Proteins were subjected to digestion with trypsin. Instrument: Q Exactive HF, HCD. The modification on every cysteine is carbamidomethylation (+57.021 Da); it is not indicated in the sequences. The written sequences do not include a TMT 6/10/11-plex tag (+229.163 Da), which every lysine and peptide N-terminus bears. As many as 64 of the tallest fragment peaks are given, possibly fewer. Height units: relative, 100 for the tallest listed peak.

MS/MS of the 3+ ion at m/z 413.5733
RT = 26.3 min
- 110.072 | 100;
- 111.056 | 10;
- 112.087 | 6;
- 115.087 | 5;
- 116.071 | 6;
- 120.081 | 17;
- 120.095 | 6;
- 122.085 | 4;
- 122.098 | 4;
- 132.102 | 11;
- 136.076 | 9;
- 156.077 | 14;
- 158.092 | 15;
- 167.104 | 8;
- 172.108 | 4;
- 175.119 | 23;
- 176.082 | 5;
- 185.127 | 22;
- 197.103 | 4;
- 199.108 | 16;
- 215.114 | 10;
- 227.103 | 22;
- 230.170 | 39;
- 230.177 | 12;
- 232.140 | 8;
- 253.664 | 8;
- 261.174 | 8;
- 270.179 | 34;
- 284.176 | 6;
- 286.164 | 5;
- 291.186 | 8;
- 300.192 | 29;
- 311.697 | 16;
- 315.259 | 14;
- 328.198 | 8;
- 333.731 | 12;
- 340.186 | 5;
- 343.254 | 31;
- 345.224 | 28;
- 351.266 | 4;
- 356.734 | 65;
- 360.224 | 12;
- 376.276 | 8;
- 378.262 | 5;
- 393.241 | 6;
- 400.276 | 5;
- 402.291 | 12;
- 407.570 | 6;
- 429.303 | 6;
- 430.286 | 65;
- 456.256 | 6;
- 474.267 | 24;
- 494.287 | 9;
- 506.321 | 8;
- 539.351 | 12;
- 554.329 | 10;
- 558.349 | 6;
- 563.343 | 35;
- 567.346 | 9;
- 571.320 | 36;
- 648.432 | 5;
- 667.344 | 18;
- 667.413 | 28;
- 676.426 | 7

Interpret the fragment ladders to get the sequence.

Taking the precursor at m/z 413.5733 with its charge of 3+, we get a neutral mass of 1237.698 Da.

From a start of water plus a proton (19.018), the y ions read from the C-terminal end:
y1 175.119: +156.101 = R
y2 232.140: +57.021 = G
y3 345.224: +113.084 = L/I
y4 474.267: +129.043 = E
y5 571.320: +97.053 = P
From the end of the y ladder to the whole peptide (MH+): 667.39 = an unread stretch

We read the b series from the N-terminus, starting from a proton (1.007):
b1 343.254: +342.247 = L/I with the terminal +229.16
b2 430.286: +87.032 = S
b3 567.346: +137.060 = H

Joining the ladders at b 567.346 and y 571.320: 101.05 = T

The peptide LSHTPELGR is the match, with a theoretical mass of 1237.698 Da. Telling L from I takes more than these masses.

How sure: 99%
Ion assignments: 110.072 -> imm H, 112.087 -> imm R-NH3, 158.092 -> y1-NH3, 175.119 -> y1, 199.108 -> internal TP, 215.114 -> y2-NH3, 227.103 -> internal PE, 230.170 -> cleaved tag, 232.140 -> y2, 284.176 -> b3++, 286.164 -> y5++, 315.259 -> a1, 328.198 -> y3-NH3, 340.186 -> internal PEL, 343.254 -> b1, 345.224 -> y3, 402.291 -> a2, 407.570 -> parent-H2O+++, 430.286 -> b2, 456.256 -> y4-H2O, 474.267 -> y4, 539.351 -> a3, 567.346 -> b3, 571.320 -> y5